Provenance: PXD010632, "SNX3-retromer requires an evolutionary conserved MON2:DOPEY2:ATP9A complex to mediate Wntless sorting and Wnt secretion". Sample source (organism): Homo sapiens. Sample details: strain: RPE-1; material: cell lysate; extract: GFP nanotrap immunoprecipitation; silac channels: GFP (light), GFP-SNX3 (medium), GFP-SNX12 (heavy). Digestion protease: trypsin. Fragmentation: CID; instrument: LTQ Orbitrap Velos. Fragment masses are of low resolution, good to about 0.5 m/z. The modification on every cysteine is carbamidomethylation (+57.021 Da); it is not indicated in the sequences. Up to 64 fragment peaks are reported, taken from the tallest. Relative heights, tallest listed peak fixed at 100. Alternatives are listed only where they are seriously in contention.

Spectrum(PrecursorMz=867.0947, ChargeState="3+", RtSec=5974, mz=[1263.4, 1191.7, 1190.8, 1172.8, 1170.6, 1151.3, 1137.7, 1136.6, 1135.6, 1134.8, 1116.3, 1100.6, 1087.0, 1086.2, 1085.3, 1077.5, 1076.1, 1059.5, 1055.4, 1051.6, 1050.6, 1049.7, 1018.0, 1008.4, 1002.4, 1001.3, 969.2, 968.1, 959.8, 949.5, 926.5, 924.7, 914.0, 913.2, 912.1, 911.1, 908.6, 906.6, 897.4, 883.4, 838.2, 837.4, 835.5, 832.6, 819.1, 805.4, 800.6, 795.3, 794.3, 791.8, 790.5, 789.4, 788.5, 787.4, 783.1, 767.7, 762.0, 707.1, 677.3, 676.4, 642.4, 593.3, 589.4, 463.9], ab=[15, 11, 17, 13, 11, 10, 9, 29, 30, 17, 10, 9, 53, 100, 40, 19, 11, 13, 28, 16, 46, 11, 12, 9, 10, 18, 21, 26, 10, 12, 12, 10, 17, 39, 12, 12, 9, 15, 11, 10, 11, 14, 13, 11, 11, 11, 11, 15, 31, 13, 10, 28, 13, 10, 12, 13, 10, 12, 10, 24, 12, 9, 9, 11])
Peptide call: SNQVAFQHFQELDEHISYVATK[+8.0142]
Certainty: 99%
PTMs: a heavy SILAC label on K22
Theoretical neutral mass: 2598.2594 Da
Precursor mass error: +1.1 ppm
Cleavages seen: 14 of 21
Species: Homo sapiens
Measured neutral mass: 2598.262 Da
Residues the ladder does not order: S1-Q3, F6-Q7, H8-F9, Y18-A20, T21-K22
Marked peaks: 463.9 y8^2 | 589.4 y5 | 642.4 y11^2 | 676.4 y6 | 677.3 y6 isotope | 707.1 y12^2 | 789.4 y7 | 790.5 y7 isotope | 837.4 b14^2 | 913.2 y15^2 | 926.5 y8 | 1050.6 y17^2 | 1055.4 y9 | 1059.5 b9 | 1086.2 y18^2 | 1135.6 y19^2 | 1170.6 y10 | 1172.8 b20^2